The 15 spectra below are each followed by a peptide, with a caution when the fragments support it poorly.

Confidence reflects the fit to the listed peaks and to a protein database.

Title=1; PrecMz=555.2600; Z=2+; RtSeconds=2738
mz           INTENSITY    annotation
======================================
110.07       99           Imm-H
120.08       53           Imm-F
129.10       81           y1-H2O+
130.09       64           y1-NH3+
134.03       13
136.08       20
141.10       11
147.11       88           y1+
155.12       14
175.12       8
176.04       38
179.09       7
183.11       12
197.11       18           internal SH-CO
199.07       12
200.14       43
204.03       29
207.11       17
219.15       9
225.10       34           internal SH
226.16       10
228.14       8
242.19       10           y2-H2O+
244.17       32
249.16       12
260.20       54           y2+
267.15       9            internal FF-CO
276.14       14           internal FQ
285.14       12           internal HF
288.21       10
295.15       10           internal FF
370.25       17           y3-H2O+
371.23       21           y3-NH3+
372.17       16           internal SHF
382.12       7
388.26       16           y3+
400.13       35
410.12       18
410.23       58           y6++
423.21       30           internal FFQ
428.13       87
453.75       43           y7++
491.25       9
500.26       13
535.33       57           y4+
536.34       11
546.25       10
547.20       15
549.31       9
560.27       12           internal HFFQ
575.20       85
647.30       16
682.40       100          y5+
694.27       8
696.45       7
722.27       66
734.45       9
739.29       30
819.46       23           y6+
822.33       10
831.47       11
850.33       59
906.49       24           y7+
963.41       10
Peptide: (carb)-C(cam)SHFFQLK
Certainty: 90%

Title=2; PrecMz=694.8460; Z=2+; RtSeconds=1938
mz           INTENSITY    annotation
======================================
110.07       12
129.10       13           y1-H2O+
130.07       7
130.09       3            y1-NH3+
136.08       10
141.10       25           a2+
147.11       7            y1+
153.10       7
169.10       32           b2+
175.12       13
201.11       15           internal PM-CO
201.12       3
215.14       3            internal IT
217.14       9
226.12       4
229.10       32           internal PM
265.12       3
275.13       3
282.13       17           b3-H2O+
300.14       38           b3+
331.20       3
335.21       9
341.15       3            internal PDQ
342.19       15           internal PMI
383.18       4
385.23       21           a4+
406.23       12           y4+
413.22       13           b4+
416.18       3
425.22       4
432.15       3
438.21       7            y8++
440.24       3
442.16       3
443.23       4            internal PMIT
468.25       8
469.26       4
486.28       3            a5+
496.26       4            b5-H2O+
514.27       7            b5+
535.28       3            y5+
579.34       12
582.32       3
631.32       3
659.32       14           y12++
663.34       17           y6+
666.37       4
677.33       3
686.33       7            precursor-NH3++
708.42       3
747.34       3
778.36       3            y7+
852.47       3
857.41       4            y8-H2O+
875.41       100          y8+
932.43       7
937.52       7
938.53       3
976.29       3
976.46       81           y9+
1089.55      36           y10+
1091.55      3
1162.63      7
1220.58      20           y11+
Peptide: APMITPDQETGTK
Certainty: 99%

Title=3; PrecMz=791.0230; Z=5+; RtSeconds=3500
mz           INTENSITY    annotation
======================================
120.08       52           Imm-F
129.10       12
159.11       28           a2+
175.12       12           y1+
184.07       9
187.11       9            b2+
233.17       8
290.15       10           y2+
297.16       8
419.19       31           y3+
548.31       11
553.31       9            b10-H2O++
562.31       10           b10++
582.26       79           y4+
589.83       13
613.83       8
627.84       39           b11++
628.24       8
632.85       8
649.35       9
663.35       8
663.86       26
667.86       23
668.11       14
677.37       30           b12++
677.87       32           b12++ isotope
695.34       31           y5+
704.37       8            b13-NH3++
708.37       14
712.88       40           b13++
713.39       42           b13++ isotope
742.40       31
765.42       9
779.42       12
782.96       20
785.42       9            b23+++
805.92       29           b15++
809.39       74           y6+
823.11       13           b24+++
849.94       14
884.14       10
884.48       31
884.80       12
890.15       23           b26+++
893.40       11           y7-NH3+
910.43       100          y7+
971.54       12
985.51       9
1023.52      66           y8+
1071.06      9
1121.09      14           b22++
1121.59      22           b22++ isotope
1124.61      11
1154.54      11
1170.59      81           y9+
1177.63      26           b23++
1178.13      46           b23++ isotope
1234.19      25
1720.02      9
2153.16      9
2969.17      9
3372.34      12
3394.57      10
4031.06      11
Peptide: SVKKGFDFTLMVAGESGLGKSTLINSLFLTNLYEDR
Certainty: 99%

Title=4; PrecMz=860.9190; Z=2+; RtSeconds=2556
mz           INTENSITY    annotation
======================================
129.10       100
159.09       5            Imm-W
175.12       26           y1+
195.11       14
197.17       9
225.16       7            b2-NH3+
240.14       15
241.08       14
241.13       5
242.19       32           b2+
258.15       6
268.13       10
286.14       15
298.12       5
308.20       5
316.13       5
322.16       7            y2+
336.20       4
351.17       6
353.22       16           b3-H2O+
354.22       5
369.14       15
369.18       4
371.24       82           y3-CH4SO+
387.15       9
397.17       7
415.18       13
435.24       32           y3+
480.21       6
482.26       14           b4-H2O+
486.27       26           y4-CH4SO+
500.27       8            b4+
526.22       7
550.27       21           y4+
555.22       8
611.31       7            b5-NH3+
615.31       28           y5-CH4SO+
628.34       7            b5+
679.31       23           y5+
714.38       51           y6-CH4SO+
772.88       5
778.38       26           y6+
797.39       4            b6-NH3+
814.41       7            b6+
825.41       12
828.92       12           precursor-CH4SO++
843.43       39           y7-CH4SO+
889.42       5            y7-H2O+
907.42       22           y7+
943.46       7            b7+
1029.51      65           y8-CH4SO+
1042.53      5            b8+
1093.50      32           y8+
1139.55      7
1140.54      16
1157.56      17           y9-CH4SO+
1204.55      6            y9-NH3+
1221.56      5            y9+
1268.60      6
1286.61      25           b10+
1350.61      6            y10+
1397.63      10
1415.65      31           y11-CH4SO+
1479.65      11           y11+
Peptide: LKEEQWEVEDLM(ox)R
Certainty: 98%

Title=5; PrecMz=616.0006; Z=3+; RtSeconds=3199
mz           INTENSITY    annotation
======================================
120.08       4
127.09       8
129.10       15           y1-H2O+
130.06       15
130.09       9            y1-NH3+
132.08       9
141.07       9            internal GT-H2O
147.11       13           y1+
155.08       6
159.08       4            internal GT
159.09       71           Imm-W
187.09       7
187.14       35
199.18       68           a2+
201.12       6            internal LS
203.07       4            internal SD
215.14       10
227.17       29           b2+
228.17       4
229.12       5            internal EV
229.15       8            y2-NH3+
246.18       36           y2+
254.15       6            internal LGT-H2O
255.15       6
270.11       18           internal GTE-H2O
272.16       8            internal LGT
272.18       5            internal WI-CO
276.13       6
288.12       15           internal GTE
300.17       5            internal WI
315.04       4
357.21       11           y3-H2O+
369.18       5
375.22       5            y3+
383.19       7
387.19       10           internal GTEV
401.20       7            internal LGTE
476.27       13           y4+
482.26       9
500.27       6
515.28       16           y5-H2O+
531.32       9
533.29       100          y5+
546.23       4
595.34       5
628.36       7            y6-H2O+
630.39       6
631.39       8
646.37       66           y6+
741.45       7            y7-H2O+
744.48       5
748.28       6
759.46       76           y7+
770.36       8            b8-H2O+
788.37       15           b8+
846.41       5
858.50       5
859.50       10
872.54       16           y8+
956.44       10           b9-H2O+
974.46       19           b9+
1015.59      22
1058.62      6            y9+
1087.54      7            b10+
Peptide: LLSDSSGQWIILGTEVK
Certainty: 99%

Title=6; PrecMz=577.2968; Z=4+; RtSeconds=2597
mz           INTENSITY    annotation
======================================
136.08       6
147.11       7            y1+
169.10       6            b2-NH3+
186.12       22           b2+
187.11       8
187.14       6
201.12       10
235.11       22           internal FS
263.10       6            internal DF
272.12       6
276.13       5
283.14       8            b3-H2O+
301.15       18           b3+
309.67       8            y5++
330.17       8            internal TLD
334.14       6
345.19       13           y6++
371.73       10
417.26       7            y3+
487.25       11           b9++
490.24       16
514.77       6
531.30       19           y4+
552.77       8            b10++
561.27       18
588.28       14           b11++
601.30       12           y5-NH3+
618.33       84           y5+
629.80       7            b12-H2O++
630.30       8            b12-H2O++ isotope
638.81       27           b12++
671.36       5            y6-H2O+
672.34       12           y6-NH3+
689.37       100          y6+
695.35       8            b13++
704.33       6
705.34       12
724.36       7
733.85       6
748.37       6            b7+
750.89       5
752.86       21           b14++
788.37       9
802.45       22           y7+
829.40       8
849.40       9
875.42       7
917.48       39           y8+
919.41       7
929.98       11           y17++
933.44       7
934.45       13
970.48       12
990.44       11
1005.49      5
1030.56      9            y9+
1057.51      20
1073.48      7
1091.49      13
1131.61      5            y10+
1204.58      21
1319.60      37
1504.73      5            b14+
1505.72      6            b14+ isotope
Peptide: GKDFSGRPQMATLDIASNNRK
Certainty: 99%

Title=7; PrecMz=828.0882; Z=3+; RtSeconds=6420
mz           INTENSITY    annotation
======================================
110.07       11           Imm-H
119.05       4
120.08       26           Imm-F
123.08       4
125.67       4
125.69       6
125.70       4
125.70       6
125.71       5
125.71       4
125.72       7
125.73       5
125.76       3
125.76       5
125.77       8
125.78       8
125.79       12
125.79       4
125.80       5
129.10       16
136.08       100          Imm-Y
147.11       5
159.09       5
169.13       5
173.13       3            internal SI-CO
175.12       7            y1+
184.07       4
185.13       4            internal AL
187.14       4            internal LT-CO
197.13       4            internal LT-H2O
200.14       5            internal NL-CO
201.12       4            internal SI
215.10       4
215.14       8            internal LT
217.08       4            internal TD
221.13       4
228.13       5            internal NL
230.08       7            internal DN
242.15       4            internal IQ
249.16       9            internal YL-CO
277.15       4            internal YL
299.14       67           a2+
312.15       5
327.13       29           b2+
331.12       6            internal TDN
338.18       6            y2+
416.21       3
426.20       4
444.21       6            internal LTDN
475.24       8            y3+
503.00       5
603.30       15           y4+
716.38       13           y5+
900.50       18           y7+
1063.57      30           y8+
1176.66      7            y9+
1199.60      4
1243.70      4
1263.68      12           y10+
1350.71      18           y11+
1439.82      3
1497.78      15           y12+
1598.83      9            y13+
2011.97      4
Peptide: YYLTDNLTFSSIYALIQHYR as its M+1 isotope
Certainty: 90%

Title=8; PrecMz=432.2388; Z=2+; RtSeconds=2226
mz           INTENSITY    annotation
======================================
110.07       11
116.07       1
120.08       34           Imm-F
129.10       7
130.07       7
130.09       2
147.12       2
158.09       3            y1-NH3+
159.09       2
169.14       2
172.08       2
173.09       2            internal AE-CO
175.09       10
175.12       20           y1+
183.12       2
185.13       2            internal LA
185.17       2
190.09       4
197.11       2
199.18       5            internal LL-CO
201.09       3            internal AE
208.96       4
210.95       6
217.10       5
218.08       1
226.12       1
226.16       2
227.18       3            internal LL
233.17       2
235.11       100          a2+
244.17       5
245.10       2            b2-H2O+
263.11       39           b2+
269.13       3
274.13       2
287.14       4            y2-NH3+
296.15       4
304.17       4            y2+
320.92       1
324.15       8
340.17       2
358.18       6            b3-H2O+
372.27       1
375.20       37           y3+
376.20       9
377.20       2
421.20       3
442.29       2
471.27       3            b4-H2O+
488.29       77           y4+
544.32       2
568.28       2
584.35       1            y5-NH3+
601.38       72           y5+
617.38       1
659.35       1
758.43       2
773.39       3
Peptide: N(deam)FLLAER
Certainty: 99%

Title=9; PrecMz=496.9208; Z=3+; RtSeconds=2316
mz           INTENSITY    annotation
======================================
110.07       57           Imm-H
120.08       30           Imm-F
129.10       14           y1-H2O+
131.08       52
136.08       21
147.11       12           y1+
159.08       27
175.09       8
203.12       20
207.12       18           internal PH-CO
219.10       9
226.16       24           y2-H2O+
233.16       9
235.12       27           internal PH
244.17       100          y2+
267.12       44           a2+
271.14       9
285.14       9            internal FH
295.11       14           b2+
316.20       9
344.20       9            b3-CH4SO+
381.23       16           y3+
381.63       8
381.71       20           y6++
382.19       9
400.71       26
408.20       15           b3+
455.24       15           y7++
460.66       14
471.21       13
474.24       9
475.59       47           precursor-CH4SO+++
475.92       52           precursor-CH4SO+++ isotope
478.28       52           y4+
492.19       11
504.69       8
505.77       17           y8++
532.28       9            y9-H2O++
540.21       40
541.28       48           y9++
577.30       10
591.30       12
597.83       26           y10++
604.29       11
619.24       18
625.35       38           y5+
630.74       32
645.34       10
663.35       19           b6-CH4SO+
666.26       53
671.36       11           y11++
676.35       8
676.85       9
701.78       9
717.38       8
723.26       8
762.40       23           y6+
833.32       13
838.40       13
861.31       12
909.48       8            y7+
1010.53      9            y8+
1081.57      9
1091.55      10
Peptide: M(ox)FIATFHFPHPK
Certainty: 99%

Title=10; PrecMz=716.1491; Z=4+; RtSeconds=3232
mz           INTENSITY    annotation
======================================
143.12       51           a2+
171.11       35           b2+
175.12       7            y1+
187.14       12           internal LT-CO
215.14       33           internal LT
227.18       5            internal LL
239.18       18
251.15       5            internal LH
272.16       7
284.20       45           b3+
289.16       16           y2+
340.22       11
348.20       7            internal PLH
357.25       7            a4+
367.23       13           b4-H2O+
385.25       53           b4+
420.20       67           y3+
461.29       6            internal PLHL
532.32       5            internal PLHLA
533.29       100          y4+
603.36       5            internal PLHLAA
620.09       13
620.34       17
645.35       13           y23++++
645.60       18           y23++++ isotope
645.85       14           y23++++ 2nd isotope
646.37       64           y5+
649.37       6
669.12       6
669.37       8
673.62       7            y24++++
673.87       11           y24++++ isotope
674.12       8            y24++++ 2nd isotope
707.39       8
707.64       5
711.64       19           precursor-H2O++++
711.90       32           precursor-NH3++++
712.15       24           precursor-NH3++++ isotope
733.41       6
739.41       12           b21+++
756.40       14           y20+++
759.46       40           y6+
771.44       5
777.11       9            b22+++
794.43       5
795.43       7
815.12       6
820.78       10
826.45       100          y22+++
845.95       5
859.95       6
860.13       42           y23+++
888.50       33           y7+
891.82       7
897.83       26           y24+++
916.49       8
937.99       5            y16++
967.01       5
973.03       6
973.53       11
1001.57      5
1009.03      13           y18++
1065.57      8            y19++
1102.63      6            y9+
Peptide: GLLTPLHLAAGNRDSKDTLELLLMNR
Certainty: 99%

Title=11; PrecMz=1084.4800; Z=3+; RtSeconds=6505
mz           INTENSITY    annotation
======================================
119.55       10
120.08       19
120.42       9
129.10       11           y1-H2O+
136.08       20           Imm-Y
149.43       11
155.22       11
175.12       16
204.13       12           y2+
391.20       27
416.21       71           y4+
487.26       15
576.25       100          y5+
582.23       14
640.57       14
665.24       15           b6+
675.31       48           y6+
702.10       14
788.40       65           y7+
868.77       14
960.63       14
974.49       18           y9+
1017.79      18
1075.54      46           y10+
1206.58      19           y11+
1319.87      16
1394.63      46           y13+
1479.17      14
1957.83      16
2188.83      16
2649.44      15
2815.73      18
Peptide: N(deam)YDGDVQSDSVAQGYGSLGMMTSVLVC(cam)PDGK
Certainty: 85%

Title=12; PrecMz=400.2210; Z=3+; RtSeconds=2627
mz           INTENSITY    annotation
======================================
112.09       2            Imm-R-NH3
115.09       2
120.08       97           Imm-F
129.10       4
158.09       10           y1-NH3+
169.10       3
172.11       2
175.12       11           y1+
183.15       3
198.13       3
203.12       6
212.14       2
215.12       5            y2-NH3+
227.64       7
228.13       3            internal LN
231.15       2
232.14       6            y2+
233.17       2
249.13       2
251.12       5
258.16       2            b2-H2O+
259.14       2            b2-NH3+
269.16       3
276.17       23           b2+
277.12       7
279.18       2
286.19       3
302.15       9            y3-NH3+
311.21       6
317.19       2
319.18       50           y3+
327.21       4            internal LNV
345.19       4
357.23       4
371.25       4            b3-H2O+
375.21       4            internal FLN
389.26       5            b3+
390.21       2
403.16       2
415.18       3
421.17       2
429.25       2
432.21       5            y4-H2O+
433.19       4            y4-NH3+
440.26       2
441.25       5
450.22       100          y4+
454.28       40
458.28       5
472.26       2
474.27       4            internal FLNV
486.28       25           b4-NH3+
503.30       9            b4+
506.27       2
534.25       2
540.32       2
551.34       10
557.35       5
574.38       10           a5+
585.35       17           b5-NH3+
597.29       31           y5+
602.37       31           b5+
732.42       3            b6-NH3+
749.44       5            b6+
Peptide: KFLNVFMSGR
Certainty: 99%

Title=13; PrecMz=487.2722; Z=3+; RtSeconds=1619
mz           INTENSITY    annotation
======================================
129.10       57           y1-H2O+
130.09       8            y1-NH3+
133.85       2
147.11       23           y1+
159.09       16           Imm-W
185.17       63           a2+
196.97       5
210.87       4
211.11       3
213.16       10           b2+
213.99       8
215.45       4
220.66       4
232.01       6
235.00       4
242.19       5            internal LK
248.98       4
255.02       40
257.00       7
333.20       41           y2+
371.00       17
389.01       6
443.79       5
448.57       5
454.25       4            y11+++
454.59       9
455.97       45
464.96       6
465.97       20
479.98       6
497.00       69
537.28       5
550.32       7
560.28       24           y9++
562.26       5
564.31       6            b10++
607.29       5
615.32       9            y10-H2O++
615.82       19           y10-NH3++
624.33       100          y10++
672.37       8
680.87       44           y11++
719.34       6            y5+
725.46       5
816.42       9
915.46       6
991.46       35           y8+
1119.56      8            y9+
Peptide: VLKKTGNEQEWK
Certainty: 99%

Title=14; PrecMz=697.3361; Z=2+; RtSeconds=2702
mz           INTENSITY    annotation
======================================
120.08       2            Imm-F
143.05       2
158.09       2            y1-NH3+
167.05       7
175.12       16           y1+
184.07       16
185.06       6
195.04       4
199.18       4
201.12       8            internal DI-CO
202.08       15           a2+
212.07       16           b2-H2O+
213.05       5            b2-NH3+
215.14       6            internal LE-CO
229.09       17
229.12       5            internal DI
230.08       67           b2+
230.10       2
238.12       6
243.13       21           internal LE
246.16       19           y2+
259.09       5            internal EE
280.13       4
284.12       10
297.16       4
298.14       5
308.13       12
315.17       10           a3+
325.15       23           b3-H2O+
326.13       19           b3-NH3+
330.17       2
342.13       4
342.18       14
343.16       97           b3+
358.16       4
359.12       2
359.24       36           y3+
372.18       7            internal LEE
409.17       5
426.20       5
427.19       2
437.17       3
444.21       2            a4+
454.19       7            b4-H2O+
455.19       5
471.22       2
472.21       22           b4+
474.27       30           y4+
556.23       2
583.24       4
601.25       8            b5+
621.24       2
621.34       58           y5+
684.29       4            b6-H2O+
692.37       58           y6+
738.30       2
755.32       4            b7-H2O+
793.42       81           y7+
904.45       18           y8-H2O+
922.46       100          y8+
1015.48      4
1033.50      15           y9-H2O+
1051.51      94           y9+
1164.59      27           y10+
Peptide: N(deam)NLEETAFDIAR
Certainty: 75%
Alternative assignments: NN(deam)LEETAFDIAR (20%)
Same sequence; the site is what is uncertain.

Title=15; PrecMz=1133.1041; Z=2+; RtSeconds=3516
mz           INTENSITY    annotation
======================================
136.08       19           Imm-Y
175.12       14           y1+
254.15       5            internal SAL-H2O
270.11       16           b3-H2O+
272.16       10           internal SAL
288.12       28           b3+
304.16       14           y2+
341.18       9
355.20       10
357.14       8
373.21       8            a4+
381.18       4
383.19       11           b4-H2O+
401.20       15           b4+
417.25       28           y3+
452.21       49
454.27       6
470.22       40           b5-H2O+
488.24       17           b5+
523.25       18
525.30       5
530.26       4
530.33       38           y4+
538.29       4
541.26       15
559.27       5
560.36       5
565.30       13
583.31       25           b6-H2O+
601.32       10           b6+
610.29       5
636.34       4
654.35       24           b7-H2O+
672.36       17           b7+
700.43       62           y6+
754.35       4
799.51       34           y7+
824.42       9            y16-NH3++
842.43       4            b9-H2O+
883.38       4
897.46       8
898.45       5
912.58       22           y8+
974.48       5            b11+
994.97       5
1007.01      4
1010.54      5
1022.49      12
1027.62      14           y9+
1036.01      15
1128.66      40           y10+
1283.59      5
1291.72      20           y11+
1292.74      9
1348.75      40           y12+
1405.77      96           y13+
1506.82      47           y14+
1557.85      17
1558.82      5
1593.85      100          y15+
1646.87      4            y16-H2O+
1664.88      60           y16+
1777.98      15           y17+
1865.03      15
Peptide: ESALSLASTGGYTDIVGLLLER
Certainty: 99%

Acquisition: Sample species: Homo sapiens. Protein digestion was performed with trypsin. Fragmentation type: HCD.